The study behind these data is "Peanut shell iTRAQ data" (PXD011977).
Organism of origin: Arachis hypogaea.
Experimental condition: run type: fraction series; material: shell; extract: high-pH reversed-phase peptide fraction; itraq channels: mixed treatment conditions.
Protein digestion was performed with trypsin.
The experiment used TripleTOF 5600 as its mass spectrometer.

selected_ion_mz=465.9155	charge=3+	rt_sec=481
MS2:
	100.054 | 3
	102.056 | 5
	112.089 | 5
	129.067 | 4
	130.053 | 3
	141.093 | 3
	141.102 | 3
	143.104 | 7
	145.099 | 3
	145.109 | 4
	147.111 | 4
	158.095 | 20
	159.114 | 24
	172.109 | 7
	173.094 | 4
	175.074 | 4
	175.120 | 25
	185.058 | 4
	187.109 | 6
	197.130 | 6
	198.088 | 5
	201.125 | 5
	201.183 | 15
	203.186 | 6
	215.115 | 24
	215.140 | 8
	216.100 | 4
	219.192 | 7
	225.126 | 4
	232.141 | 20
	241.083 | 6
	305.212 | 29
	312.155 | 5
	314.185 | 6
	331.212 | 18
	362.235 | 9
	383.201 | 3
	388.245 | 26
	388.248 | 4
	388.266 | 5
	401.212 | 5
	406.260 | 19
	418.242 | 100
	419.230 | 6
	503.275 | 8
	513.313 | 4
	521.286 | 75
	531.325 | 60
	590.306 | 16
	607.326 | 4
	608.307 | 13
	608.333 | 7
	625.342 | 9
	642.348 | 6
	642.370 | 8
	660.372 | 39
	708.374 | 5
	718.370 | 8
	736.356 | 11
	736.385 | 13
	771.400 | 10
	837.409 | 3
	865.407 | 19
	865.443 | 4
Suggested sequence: (+304.21)-TDSQEISVGR
Conf.: very strong
PTMs: an iTRAQ 8-plex tag on the N-terminus
Protein match: Legume lectin domain-containing protein (Ahy_A09g041451, A0A445BCT0)
Location: 61-70
Species: Arachis hypogaea
Precursor neutral mass: 1394.725 Da
Labelled peaks: {"175.12": "y1", "232.14": "y2", "331.21": "y3", "418.24": "y4", "531.33": "y5", "660.37": "y6", "406.26": "b1", "521.29": "b2", "608.31": "b3", "736.39": "b4", "865.41": "b5", "158.10": "y1-NH3", "215.12": "y2-NH3", "314.19": "y3-NH3", "401.21": "y4-NH3", "513.31": "y5-H2O", "642.35": "y6-H2O", "771.40": "y7-NH3", "503.28": "b2-H2O", "590.31": "b3-H2O", "718.37": "b4-H2O", "159.11": "int SV-CO", "187.11": "int SV", "198.09": "int SQ-H2O", "201.13": "int IS", "216.10": "int SQ", "102.06": "immonium E", "112.09": "immonium R-NH3", "305.21": "tag ion"}